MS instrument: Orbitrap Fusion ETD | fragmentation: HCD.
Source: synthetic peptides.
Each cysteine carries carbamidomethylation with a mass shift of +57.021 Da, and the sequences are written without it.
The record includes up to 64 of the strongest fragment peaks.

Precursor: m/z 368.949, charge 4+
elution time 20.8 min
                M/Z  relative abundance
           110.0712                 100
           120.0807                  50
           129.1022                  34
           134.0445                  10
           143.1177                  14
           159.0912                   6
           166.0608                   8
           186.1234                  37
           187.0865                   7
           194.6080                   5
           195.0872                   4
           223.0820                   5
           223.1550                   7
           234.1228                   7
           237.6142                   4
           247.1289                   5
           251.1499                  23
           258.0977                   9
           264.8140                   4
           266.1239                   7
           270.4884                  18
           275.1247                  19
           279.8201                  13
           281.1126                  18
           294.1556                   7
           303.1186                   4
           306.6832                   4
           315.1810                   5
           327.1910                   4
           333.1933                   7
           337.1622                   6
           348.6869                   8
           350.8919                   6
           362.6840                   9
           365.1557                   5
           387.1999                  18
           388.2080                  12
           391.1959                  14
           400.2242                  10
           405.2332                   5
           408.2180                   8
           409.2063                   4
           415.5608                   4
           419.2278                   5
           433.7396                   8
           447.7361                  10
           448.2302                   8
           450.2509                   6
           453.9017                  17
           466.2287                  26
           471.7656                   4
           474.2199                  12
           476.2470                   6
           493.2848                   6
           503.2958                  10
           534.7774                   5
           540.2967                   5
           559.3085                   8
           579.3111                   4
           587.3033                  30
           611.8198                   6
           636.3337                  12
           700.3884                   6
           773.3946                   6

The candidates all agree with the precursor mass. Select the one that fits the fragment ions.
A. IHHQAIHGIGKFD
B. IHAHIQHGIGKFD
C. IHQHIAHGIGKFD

A

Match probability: 99%
Assigned peaks: Imm-H = 110.07 | Imm-F = 120.08 | y1 = 134.04 | int(GK) = 186.12 | b3 2+ = 194.61 | int(HG) = 195.09 | a2 = 223.16 | int(HH-CO) = 247.13 | b2 = 251.15 | int(HQ) = 266.12 | int(HH) = 275.12 | b7 3+ = 279.82 | y2 = 281.11 | b5 2+ = 294.16 | int(GKF) = 333.19 | int(HQA) = 337.16 | y7 2+ = 387.20 | b3 = 388.21 | y3-H2O = 391.20 | y11 3+ = 408.22 | y3 = 409.21 | b7 2+ = 419.23 | b8 2+ = 447.74 | y12 3+ = 453.90 | y4 = 466.23 | int(HHQA) = 474.22 | y10-NH3 2+ = 534.78 | a5 = 559.31 | y5 = 579.31 | b5 = 587.30 | y11 2+ = 611.82 | y6 = 636.33 | b6 = 700.39 | y7 = 773.39